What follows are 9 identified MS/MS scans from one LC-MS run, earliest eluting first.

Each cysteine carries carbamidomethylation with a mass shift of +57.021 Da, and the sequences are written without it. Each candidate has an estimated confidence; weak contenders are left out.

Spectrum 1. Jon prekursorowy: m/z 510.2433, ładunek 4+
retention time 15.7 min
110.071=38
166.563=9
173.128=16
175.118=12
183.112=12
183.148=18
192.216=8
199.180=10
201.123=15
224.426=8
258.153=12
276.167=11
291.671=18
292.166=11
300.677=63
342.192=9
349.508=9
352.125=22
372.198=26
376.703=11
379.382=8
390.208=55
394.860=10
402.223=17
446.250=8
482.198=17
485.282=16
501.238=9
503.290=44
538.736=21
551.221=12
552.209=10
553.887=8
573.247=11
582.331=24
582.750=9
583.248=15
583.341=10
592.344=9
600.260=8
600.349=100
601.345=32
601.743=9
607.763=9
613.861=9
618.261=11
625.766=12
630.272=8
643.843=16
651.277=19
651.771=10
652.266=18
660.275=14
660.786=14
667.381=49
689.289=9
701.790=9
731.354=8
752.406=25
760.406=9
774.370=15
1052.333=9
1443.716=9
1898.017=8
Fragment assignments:
ion	m/z
immonium H	110.071
a2	173.128
y1	175.118
b2-H2O	183.112
b2	201.123
y2-H2O	258.153
y2	276.167
y5-H2O++	291.671
y5-NH3++	292.166
y5++	300.677
y6-H2O++	342.192
y3-H2O	372.198
y3	390.208
y4-H2O	485.282
y4	503.290
b10++	538.736
b11-H2O++	573.247
y5-H2O	582.331
y5	600.349
b12++	625.766
b13-H2O++	660.275
b7	731.354
Proposed sequence: ISAGHQHCGQSSSTPINTR (0.99)

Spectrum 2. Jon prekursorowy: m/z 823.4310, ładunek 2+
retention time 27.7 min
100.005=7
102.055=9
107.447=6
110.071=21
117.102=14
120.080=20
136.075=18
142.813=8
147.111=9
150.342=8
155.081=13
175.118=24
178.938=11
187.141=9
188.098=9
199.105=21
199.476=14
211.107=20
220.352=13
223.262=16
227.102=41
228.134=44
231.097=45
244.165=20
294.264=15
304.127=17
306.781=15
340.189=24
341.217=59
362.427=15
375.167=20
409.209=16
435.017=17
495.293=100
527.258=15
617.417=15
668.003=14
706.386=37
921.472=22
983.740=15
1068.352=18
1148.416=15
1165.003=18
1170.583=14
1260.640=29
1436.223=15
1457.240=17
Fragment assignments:
ion	m/z
immonium E	102.055
y1	147.111
b2-NH3	211.107
b2	228.134
y2	244.165
y3	341.217
y8-NH3++	409.209
y5	495.293
y7	706.386
y9	921.472
y12	1260.640
Proposed sequence: VQGTPELSQPNPGPPK (0.99)

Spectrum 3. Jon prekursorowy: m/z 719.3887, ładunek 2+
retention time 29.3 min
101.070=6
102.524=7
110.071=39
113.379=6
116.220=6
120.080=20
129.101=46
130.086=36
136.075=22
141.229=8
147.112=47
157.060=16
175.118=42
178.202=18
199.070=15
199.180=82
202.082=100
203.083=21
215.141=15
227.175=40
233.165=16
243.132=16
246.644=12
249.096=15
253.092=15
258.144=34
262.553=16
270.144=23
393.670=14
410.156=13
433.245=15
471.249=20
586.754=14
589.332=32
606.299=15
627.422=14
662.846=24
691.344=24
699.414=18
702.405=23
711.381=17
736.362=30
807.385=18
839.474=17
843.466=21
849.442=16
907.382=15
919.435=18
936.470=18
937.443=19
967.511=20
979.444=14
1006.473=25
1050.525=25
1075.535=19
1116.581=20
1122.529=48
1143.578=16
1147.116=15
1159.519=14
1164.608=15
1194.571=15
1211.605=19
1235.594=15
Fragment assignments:
ion	m/z
immonium Q	101.070
immonium H	110.071
y1-H2O	129.101
y1-NH3	130.086
y1	147.112
a2	199.180
b2	227.175
y2-NH3	258.144
b4	471.249
y5	589.332
y10++	606.299
y11++	662.846
y6	702.405
b6	736.362
y7	839.474
b7	849.442
b8-NH3	919.435
b8	936.470
b9	1050.525
y10-NH3	1194.571
y10	1211.605
Proposed sequence: LLEDQHLSNLQK (0.99)

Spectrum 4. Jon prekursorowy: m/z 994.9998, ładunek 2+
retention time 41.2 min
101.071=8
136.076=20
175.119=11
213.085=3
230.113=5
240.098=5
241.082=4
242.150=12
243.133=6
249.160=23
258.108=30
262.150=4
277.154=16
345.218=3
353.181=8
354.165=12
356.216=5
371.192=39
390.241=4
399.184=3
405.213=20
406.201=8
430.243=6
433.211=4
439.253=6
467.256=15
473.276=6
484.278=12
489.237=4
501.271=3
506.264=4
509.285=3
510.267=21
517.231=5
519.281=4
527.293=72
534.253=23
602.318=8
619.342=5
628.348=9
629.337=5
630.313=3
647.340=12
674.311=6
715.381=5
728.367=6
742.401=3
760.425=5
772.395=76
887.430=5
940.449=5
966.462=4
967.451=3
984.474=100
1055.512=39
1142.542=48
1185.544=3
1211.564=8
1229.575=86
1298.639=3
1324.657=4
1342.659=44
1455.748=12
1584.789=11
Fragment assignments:
ion	m/z
immonium Q	101.071
immonium Y	136.076
y1	175.119
internal-QE-CO	230.113
internal-QE-H2O	240.098
internal-LQ	242.150
internal-EL	243.133
a2	249.160
internal-QE	258.108
y2	262.150
b2	277.154
internal-PPAS	353.181
internal-ELL	356.216
internal-LQE	371.192
b3	405.213
y4	430.243
internal-LQEL	484.278
a4	506.264
y5-H2O	509.285
y5-NH3	510.267
b4-NH3	517.231
y5	527.293
b4	534.253
a5	619.342
y6	628.348
b5-NH3	630.313
b5	647.340
b6	760.425
y8	772.395
y9	887.430
y10-H2O	966.462
y10-NH3	967.451
y10	984.474
y11	1055.512
y12	1142.542
y13-H2O	1211.564
y13	1229.575
y14-H2O	1324.657
y14	1342.659
y15	1455.748
y16	1584.789
Proposed sequence: YLQELLSSAPDGSTPPASR (0.99)

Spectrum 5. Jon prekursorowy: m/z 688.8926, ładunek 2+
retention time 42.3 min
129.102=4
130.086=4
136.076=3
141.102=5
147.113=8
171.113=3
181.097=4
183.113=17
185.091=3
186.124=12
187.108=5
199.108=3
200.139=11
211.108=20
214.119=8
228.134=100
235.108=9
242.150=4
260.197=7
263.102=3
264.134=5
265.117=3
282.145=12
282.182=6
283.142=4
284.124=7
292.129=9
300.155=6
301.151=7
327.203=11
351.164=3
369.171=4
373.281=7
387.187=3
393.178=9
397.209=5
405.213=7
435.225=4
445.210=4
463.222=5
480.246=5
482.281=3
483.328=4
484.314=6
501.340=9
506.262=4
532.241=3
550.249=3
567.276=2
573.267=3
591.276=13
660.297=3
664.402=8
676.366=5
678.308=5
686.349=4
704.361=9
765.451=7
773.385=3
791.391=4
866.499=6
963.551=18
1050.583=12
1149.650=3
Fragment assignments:
ion	m/z
y1-H2O	129.102
y1-NH3	130.086
immonium Y	136.076
y1	147.113
internal-PT-CO	171.113
internal-PT-H2O	181.097
internal-SP	185.091
internal-NV-CO	186.124
internal-VS	187.108
internal-PT	199.108
a2	200.139
b2-NH3	211.108
internal-NV	214.119
b2	228.134
internal-QL	242.150
y2	260.197
internal-YQ-CO	264.134
internal-TY	265.117
internal-PTT-H2O	282.145
internal-NVS-H2O	283.142
internal-YQ	292.129
internal-PTT	300.155
internal-NVS	301.151
b3	327.203
y3	373.281
internal-SPTT	387.187
internal-TYQ	393.178
b4-NH3	397.209
internal-YQL	405.213
internal-PTTY	463.222
y8++	482.281
y4-H2O	483.328
y4-NH3	484.314
y4	501.340
internal-TYQL	506.262
internal-PTTYQ	591.276
y5	664.402
internal-PTTYQL	704.361
y6	765.451
y7	866.499
y8	963.551
y9	1050.583
y10	1149.650
Proposed sequence: INVSPTTYQLLK (0.99)

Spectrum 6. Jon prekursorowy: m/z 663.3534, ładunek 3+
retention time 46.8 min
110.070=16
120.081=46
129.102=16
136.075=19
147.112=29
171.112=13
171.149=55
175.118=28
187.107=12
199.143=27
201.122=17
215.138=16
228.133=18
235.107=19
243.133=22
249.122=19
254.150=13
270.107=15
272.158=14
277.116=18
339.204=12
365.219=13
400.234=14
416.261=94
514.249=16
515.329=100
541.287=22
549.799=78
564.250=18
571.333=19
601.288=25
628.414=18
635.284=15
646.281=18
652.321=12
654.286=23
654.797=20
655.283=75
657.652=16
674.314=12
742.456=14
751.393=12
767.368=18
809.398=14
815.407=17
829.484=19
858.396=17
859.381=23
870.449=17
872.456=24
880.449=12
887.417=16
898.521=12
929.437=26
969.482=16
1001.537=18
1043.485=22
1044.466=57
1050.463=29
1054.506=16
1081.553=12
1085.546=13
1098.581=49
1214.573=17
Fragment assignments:
ion	m/z
immonium F	120.081
a2	171.149
y1	175.118
b2	199.143
internal-VGA	228.133
internal-GTI-H2O	254.150
internal-PGD	270.107
internal-GTI	272.158
b4-H2O	339.204
y4	416.261
y5	515.329
y11-NH3++	541.287
y11++	549.799
y6	628.414
y7	742.456
y8	829.484
b9-H2O	872.456
y10	1001.537
y11-NH3	1081.553
y11	1098.581
Proposed sequence: VVGTIFDSAPGDSNLVGALR (0.90)

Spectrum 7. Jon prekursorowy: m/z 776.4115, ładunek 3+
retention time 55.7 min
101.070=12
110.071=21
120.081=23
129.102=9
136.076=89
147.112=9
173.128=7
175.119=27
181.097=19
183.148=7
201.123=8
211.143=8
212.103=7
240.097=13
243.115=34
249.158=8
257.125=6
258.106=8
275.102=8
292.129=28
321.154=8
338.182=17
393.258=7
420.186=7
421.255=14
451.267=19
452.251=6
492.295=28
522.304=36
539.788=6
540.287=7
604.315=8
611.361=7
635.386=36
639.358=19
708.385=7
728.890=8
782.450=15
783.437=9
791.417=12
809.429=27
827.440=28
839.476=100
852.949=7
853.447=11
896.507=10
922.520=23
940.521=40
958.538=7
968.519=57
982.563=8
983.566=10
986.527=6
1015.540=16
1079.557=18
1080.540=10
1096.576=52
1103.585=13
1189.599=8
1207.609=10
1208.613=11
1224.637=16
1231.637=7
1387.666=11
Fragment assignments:
ion	m/z
immonium Q	101.070
immonium H	110.071
immonium F	120.081
immonium Y	136.076
y1	175.119
internal-QE-H2O	240.097
internal-QQ	257.125
internal-QE	258.106
internal-YQ	292.129
y2-NH3	321.154
y2	338.182
a4	393.258
internal-YQQ	420.186
b4	421.255
y3	451.267
b5	492.295
y4	522.304
y9-H2O++	539.788
y9-H2O++ isotope	540.287
y10-NH3++	604.315
a6	611.361
y5	635.386
b6	639.358
b7-H2O	708.385
y6	782.450
b8-H2O	809.429
b8	827.440
y7	839.476
b9-H2O	922.520
b9	940.521
y8	968.519
b18-H2O++	986.527
y9-NH3	1079.557
y9	1096.576
b10	1103.585
y10-NH3	1207.609
y10-NH3 isotope	1208.613
y10	1224.637
b11	1231.637
Proposed sequence: GLLHAFSTIYQQEGFLALYR (0.99)

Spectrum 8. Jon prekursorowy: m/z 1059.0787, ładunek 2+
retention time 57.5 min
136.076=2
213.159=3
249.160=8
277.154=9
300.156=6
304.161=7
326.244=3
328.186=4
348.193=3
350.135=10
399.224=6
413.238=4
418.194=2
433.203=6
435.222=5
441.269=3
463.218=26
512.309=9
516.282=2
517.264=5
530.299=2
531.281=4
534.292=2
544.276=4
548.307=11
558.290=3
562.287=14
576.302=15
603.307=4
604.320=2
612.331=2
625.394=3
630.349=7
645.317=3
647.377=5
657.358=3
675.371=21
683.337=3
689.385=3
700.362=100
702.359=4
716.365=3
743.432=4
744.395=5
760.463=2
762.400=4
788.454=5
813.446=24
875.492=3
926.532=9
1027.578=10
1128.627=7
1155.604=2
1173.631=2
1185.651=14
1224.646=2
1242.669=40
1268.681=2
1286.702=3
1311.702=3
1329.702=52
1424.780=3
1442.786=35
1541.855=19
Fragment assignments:
ion	m/z
immonium Y	136.076
internal-IV	213.159
a2	249.160
b2	277.154
internal-ADI	300.156
y2	304.161
internal-IVL	326.244
internal-DIV	328.186
b3	348.193
internal-YAD	350.135
internal-ADIV	399.224
y3	433.203
a4	435.222
internal-DIVL	441.269
b4	463.218
a5	548.307
b5-H2O	558.290
b5	576.302
y5	603.307
a6	647.377
b6-H2O	657.358
b6	675.371
y6-NH3	683.337
y6	700.362
a7	760.463
b7	788.454
y7	813.446
b8	875.492
y8	926.532
y9	1027.578
y10	1128.627
y11	1185.651
y12	1242.669
b13-H2O	1286.702
y13-H2O	1311.702
y13	1329.702
y14-H2O	1424.780
y14	1442.786
y15	1541.855
Proposed sequence: LYADIVLSGGTTLLPGLEER (0.99)

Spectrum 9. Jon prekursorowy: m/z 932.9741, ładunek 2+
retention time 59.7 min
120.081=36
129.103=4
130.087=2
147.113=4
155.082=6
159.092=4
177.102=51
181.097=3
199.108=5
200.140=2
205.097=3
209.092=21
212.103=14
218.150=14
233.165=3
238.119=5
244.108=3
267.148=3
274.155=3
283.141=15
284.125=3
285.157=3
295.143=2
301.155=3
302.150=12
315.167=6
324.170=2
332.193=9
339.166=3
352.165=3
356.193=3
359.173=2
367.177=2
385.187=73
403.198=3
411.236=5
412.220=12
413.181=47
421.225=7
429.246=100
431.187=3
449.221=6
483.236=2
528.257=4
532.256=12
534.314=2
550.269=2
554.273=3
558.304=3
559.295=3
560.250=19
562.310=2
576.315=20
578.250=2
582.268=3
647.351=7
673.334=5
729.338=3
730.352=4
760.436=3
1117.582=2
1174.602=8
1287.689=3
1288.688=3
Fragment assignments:
ion	m/z
immonium F	120.081
y1-H2O	129.103
y1-NH3	130.087
y1	147.113
internal-PG	155.082
immonium W	159.092
internal-GF-CO	177.102
a2	199.108
y2-H2O	200.140
internal-GF	205.097
b2-H2O	209.092
internal-PN	212.103
y2	218.150
internal-GW	244.108
internal-FF-CO	267.148
internal-PNA	283.141
b3	284.125
internal-GNL	285.157
internal-FF	295.143
internal-PGF	302.150
y3-NH3	315.167
y3	332.193
internal-GFF	352.165
internal-GNLA	356.193
internal-FPN	359.173
y4-H2O	411.236
y4-NH3	412.220
b4-H2O	413.181
y4	429.246
internal-PGFF	449.221
y10++	559.295
b5-H2O	560.250
y5	576.315
y6	647.351
b6-H2O	673.334
b7-H2O	730.352
y7	760.436
y10	1117.582
y11	1174.602
y12	1287.689
y12 isotope	1288.688
Proposed sequence: EPGFFLGWGNLAFPNAK (0.99)

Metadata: Experimental condition: run type: standard. Fragmentation mode: HCD. Sample: chemically synthesised peptides.